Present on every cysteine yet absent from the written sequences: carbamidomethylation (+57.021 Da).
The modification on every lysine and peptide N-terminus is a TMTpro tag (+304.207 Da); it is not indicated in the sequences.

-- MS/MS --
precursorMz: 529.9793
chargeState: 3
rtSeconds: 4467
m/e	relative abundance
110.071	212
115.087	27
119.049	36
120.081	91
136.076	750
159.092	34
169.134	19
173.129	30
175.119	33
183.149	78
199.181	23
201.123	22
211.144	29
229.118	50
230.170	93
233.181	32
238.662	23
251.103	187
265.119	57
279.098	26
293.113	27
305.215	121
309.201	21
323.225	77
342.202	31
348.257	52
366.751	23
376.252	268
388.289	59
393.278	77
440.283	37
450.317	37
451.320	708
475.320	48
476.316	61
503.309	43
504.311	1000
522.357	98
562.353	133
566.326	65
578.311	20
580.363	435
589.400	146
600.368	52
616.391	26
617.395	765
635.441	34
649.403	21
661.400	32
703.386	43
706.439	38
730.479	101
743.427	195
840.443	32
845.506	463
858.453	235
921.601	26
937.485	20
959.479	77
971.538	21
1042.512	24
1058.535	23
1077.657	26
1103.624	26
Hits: {"AQLLDYEK": 0.99}
Mods: only the fixed ones
Precursor mass error: -0.3 ppm
Matched intensity: 77%
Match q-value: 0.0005
Species: Rattus norvegicus
Measured neutral mass: 1586.916 Da
Peak labels: 136.076 immonium Y, 201.123 internal LD-CO, 229.118 internal LD, 251.103 internal DY-CO, 265.119 internal YE-CO, 279.098 internal DY, 293.113 internal YE, 305.215 tag ion, 342.202 internal LLD, 348.257 a1, 376.252 b1, 451.320 y1, 476.316 a2, 504.311 b2, 562.353 y2-H2O, 580.363 y2, 589.400 a3, 600.368 b3-NH3, 617.395 b3, 730.479 b4, 743.427 y3, 840.443 y4-H2O, 845.506 b5, 858.453 y4, 971.538 y5

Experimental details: Biological source: Rattus norvegicus. Cleaved with trypsin. Mass spectrometer: Q Exactive HF.